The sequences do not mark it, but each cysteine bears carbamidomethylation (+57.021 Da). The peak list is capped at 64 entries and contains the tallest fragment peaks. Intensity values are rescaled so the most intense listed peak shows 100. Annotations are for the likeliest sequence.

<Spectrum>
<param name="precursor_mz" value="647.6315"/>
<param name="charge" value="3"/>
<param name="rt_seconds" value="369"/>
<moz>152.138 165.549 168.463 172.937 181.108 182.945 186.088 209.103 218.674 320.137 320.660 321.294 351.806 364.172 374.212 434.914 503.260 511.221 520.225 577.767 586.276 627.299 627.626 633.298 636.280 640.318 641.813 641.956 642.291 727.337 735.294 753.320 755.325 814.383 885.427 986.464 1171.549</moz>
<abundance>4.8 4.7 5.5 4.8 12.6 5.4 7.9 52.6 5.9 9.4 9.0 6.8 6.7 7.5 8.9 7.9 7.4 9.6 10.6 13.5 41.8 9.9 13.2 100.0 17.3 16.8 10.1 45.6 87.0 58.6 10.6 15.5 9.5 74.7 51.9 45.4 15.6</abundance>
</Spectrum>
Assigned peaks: 374.21 (y3), 503.26 (y4), 640.32 (y5), 320.66 (y5++), 727.34 (y6), 364.17 (y6++), 814.38 (y7), 885.43 (y8), 986.46 (y9), 1171.55 (y11), 586.28 (y11++), 209.10 (b2), 577.77 (y11-NH3++), 320.14 (b3-H2O), 753.32 (b7-NH3), 520.23 (b10-NH3++), 642.29 (b13-H2O++), 181.11 (a2), 641.96 (precursor-NH3+++), 186.09 (int(GQ))
Assignment: HAETSSR(cit)GQTASSHEQAR
Confidence in the match: toss-up, 45%
Also possible: HAETSSRGQTASSHEQAR via the M+1 peak [long shot, 35%]; HAETSSRGQ(deam)TASSHEQAR [long shot, 20%]
Source protein: Filaggrin (FLG, P20930)
Precursor neutral mass: 1939.873 Da

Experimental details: Derived from Homo sapiens. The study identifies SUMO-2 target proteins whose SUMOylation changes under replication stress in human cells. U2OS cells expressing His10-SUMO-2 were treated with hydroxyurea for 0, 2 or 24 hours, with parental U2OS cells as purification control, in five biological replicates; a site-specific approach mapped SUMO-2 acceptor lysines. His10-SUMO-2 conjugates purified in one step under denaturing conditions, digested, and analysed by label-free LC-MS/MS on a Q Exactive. Digest: trypsin. Fragmentation technique: HCD.